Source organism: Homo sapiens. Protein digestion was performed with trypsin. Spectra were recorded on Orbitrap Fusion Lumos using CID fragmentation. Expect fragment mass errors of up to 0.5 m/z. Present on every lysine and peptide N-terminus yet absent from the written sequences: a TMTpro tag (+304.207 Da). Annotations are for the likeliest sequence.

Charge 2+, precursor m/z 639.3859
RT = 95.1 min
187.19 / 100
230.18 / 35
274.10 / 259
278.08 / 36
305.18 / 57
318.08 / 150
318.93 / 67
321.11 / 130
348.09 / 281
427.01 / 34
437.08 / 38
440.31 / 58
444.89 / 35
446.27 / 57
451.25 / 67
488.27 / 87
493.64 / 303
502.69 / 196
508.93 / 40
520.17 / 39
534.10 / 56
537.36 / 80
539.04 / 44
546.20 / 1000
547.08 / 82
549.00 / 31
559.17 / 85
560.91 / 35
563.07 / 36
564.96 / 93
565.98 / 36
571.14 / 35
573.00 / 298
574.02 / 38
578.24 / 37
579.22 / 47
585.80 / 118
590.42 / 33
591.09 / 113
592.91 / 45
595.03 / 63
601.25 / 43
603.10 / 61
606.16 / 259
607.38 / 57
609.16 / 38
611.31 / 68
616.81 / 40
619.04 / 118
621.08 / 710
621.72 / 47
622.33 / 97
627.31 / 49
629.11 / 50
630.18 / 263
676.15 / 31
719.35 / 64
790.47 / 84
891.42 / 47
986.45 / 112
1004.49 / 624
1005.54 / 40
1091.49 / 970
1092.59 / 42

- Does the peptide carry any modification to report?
  Negative.

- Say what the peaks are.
  y2: 187.19
y3: 274.10
y5: 488.27
y6: 559.17
b3: 606.16
b4: 719.35
b5: 790.47
b6: 891.42
b7: 1004.49
b8: 1091.49
b7-H2O: 986.45
a3: 578.24
precursor-H2O²⁺: 630.18
b7+i: 1005.54
b8+i: 1092.59

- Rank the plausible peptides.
  TSIIATISPA, 0.99

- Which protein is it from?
  Kinesin-like protein KIF11 (KIF11, P52732), residues 330 to 339.